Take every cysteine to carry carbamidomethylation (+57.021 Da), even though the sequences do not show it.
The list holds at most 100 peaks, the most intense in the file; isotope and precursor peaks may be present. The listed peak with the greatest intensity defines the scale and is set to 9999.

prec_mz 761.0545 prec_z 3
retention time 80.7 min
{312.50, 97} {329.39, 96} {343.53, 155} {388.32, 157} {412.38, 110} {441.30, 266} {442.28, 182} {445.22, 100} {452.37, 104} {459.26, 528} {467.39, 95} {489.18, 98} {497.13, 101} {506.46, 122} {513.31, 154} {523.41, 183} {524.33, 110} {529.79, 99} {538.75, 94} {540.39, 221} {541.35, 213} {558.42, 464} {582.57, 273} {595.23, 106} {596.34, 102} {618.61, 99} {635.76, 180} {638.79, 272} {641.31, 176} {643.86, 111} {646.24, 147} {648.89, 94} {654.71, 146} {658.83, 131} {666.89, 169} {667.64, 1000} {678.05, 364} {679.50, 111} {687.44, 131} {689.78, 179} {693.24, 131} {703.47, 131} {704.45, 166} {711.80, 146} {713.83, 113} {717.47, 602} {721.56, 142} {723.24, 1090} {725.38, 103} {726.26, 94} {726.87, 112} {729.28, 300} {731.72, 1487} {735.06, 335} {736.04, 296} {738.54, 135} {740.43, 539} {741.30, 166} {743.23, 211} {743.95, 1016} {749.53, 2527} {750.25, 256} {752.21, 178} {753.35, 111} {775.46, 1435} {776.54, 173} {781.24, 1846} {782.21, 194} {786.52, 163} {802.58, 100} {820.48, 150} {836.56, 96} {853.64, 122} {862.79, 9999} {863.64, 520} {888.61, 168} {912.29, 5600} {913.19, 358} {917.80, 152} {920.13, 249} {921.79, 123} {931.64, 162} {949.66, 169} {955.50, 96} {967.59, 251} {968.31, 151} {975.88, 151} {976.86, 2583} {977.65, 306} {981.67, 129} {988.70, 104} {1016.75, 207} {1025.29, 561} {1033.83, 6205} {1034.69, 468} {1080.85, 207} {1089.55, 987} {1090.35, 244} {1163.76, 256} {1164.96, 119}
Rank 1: NTNEVYVQGLSTSLPEHVQR[Label:13C(6)15N(4)]
How sure: confident
Modified residues: a heavy SILAC label on R20; Molecular formula: C91[13C]6H155N25[15N]4O34; Monoisotopic mass: 2280.1374 Da; Precursor mass error: +1.9 ppm; Cleavages seen: 10 of 19; Protein: tRNA uridine 5-carboxymethylaminomethyl modification enzyme MnmG (mnmG, A6QKK1); Location: 300-319; Species: Staphylococcus aureus; Order not fixed by the main ion series: N1-T2, S11-L14, P15-R20
Ions assigned:
ion	m/z
y6	775.46
y10	1163.76
y10²⁺	582.57
y11²⁺ +L	638.79
y12²⁺ +G	667.64
y13²⁺ +Q	731.72
y14²⁺ +V	781.24
y15²⁺ +Y	862.79
y16²⁺ +V	912.29
y17²⁺ +E	976.86
y18²⁺ +N	1033.83
b4	459.26
b5 +V	558.42
y17-H2O²⁺	967.59
b4-H2O	441.30
b5-H2O	540.39
y19³⁺ or y13-NH3²⁺	723.24
y6 iso1	776.54
y10 iso1	1164.96

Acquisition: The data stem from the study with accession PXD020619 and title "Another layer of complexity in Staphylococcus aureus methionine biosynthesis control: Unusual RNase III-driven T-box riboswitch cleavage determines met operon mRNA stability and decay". This one is from Staphylococcus aureus subsp. aureus str. Newman. Digestion protease: trypsin. Frag. method: CID. Low-resolution MS/MS; allow 0.5 m/z on fragment masses.